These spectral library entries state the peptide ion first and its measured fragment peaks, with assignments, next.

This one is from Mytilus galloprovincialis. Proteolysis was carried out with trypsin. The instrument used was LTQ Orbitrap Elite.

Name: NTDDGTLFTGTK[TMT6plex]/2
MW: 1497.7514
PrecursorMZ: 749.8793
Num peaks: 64
120.080 18 immonium F
143.081 21
158.092 6
159.076 6
171.076 27
175.118 11
181.060 5
185.055 5
186.152 5
187.143 9
188.102 33 a2
188.159 5
198.086 16 b2-H2O
199.071 18 b2-NH3
216.097 34 b2
217.081 10
227.065 7
230.169 81 intact tag
231.060 15
232.139 8
238.081 6
253.241 76
253.253 72
254.149 6
255.247 97
255.260 77
256.091 13 int. DGT-H2O
257.254 72
257.267 63
259.260 67
261.267 44
270.071 5
274.102 11 int. DGT
288.081 11 int. DDG
296.087 5
313.113 6 b3-H2O
314.097 17 b3-NH3
332.107 13 int. TDD
343.123 8
353.108 11
371.118 22
376.273 51 y1
389.129 5 int. TDDG
428.140 9 b4-H2O
429.122 8 b4-NH3
454.154 9
472.166 5
477.321 30 y2
486.145 5 b5-NH3
505.232 8
516.332 5 y3-H2O
534.342 86 y3
569.182 9
586.209 8 b6-H2O
617.379 8 y4-H2O
635.389 100 y4
747.361 10
753.339 16
764.445 10 y5-H2O
782.457 80 y5
895.542 23 y6
1053.605 9 y8
1343.562 5
1344.558 10
Assignment confidence: 99%

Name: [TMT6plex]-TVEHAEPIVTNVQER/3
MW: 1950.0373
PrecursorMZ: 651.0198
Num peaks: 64
102.055 4 immonium E
110.071 60 immonium H
136.076 2
143.118 4
144.077 3
172.072 9
175.119 14 y1
183.149 20 int. PI-CO
186.124 2
209.092 2 int. EP-H2O
211.144 11 int. PI
216.098 5 int. TN
227.103 3 int. EP
230.170 8 intact tag
251.248 6
253.242 6
253.254 8
255.248 8
255.261 5
259.262 6
259.274 4
261.268 5
267.109 2 int. EH
271.140 4
297.156 2 int. VTN-H2O
298.140 2 int. AEP
304.161 2 y2
310.212 3 int. PIV
315.166 8 int. VTN
325.695 3
331.218 8 b1
370.220 2
376.275 3
397.183 3
402.291 3 a2
415.194 3 y3-NH3
423.198 2
430.286 17 b2
432.220 2 y3
531.289 4 y4
531.333 12 a3
539.257 4
558.326 3
559.328 100 b3
628.304 2 y5-NH3
645.330 5 y5
668.302 3
668.392 11 a4
678.377 3 b4-H2O
696.388 53 b4
746.379 20 y6
767.424 12 b5
815.371 3
845.448 25 y7
868.471 4 a6
896.467 10 b6
902.402 5
958.531 9 y8
993.521 5 b7
1013.434 2
1031.441 7
1055.584 29 y9
1184.628 4 y10
1255.663 2 y11
Assignment confidence: 99%